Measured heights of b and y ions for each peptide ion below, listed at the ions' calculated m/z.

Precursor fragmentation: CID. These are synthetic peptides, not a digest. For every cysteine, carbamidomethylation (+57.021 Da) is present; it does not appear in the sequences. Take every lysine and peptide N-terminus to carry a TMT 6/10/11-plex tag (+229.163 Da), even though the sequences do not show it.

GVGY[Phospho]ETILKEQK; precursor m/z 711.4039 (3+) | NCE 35
'287.192','17.0' <b1>
'376.276','30.0' <y1>
'386.260','26.0' <b2>
'443.282','11.0' <b3>
'495.821','48.0' <y4^2>
'504.334','45.0' <y2>
'552.363','78.0' <y5^2>
'608.905','36.0' <y6^2>
'633.377','52.0' <y3>
'659.429','71.0' <y7^2>
'723.950','7.0' <y8^2>
'750.417','61.0' <b9^2>
'815.354','100.0' <b5>
'845.465','15.0' <y9^2>
'873.976','39.0' <y10^2>
'878.968','42.0' <b11^2>
'916.401','9.0' <b6>
'923.510','29.0' <y11^2>
'990.635','29.0' <y4>
'1029.486','15.0' <b7>
'1103.719','11.0' <y5>
'1142.570','19.0' <b8>
'1216.803','2.0' <y6>
'1317.851','1.0' <y7>
'1746.944','1.0' <y10>

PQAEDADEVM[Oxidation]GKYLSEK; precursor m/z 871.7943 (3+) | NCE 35
'376.276','25.0' <y1>
'592.350','25.0' <y3>
'705.434','25.0' <y4>
'770.388','100.0' <b5>
'829.465','75.0' <y10^2>
'841.425','50.0' <b6>
'922.497','75.0' <y12^2>
'956.452','75.0' <b7>
'980.011','25.0' <y13^2>
'1119.554','25.0' <b16^2>

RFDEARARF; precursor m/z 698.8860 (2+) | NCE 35
'386.271','2.0' <b1>
'393.224','1.0' <y3>
'533.340','2.0' <b2>
'538.296','2.0' <b7^2>
'616.346','100.0' <b8^2>
'620.363','5.0' <y5>
'648.367','20.0' <b3>
'749.405','11.0' <y6>
'777.409','4.0' <b4>
'1004.547','1.0' <b6>

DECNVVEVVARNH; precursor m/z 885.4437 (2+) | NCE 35
'345.197','22.0' <b1>
'426.221','4.0' <y3>
'462.257','3.0' <y8^2>
'474.240','24.0' <b2>
'497.258','10.0' <y4>
'511.791','3.0' <y9^2>
'568.812','1.0' <y10^2>
'596.326','13.0' <y5>
'634.270','9.0' <b3>
'695.395','29.0' <y6>
'713.349','6.0' <y12^2>
'748.313','26.0' <b4>
'750.888','65.0' <b11^2>
'807.909','100.0' <b12^2>
'824.437','30.0' <y7>
'847.382','39.0' <b5>
'923.506','26.0' <y8>
'946.450','27.0' <b6>
'1022.574','9.0' <y9>
'1075.493','51.0' <b7>
'1136.617','2.0' <y10>
'1174.561','31.0' <b8>
'1273.630','25.0' <b9>
'1296.648','19.0' <y11>
'1344.667','8.0' <b10>
'1425.690','18.0' <y12>
'1500.768','3.0' <b11>
'1614.811','20.0' <b12>

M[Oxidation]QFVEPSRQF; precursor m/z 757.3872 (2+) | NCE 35
'377.206','4.0' <b1>
'450.246','3.0' <y3>
'505.264','4.0' <b2>
'537.278','1.0' <y4>
'610.818','28.0' <b8^2>
'634.331','100.0' <y5>
'652.333','24.0' <b3>
'674.848','13.0' <b9^2>
'751.401','2.0' <b4>
'763.373','7.0' <y6>
'862.442','12.0' <y7>
'880.444','64.0' <b5>
'1009.510','8.0' <y8>
'1064.528','1.0' <b7>
'1137.569','10.0' <y9>
'1220.630','3.0' <b8>

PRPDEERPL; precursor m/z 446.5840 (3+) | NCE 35
'229.155','7.4' <y2>
'348.206','100.0' <b4^2>
'385.256','5.6' <y3>
'412.727','13.0' <b5^2>
'428.214','1.9' <y7^2>
'477.248','16.7' <b6^2>
'514.298','13.0' <y4>
'555.299','9.3' <b7^2>
'643.341','35.2' <y5>
'758.368','1.9' <y6>

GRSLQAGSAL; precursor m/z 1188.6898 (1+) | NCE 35
'443.293','22.5' <b2>
'530.325','7.5' <b3>
'643.409','30.0' <b4>
'659.372','1.2' <y7>
'746.404','1.2' <y8>
'771.467','37.5' <b5>
'842.505','25.0' <b6>
'899.526','18.8' <b7>
'902.505','13.7' <y9>
'986.558','32.5' <b8>
'1057.595','100.0' <b9>